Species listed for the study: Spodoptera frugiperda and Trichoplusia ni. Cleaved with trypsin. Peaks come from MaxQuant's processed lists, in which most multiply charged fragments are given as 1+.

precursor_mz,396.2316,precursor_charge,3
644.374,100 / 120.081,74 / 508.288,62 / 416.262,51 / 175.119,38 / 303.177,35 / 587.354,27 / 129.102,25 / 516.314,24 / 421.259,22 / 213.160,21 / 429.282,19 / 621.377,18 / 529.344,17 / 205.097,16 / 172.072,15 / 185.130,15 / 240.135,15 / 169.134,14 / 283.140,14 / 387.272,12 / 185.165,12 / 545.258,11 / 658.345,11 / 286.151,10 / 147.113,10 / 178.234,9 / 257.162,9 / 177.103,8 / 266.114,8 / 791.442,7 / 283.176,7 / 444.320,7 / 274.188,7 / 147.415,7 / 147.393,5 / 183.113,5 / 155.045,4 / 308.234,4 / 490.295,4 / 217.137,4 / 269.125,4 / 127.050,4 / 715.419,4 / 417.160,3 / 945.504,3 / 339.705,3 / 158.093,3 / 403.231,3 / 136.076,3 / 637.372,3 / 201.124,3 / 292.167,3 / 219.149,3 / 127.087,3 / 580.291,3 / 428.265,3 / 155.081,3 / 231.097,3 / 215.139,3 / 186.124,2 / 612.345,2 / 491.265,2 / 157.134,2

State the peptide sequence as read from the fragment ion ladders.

Neutral mass 1185.673 Da (precursor m/z 396.2316, 3+).

y series, C-terminal end first, starting from the mass of water plus a proton (19.018):
y1 175.119: +156.101 = R
y2 303.177: +128.058 = Q
y3 416.262: +113.085 = L/I
y4 529.344: +113.082 = L/I
y5 644.374: +115.030 = D
y6 715.419: +71.045 = A
y8 945.504: +230.085 = a gap, perhaps E + T
Delta (MH+ - last y): 241.18 = a gap, perhaps K + L/I

Sequence with mass gaps: <gap 241.18><gap 230.085>ADLLQR. I and L are not distinguished.

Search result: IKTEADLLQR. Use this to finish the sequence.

Gap 241.18 -> IK (241.179)
Gap 230.085 -> TE (230.090)
Total: 1185.672 Da calculated, 1185.673 Da from the precursor.

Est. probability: 99%
Interpreted peaks: y5 644.374, y3 416.262, y1 175.119, y2 303.177, y4 529.344, b6 658.345, y2-17 286.151, y6 715.419, int(TEAD) 417.160, y8 945.504, y1-17 158.093